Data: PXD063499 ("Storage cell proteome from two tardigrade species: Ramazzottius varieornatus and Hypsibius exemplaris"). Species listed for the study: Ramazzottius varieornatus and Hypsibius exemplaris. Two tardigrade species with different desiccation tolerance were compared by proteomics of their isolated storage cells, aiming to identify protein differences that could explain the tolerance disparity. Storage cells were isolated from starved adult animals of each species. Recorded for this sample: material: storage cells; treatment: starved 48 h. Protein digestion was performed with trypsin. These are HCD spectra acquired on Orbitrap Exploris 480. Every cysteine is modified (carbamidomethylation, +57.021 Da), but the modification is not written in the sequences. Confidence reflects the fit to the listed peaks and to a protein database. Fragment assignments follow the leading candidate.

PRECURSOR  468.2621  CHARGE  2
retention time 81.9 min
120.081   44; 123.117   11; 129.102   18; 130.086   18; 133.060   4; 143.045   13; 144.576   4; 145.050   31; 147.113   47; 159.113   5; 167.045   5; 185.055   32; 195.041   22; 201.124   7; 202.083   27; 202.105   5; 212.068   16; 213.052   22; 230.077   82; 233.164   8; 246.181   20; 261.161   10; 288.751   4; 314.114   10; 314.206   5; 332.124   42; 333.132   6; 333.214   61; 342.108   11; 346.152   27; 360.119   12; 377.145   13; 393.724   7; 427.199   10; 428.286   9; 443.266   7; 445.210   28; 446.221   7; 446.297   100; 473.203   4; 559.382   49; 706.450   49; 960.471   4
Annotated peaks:
imm(F) 120.081
y(1)-H2O 129.102
y(1)-NH3 130.086
y(1) 147.113
LS internal 201.124
a(2) 202.083
b(2)-H2O 212.068
b(2)-NH3 213.052
b(2) 230.077
FL-CO internal 233.164
y(2) 246.181
FL internal 261.161
LLS internal 314.206
y(3) 333.214
b(3)-NH3 360.119
b(3) 377.145
y(4)-H2O 428.286
y(4) 446.297
b(4)-NH3 473.203
y(5) 559.382
y(6) 706.450
Hits:
  DNFLLSVK, probability 99%
Mods: none; Monoisotopic mass: 934.5124 Da; Precursor mass error: -2.9 ppm; Matched intensity: 68%; Bonds covered: 6 of 7; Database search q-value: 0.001; Stretches of unproven order: D1-N2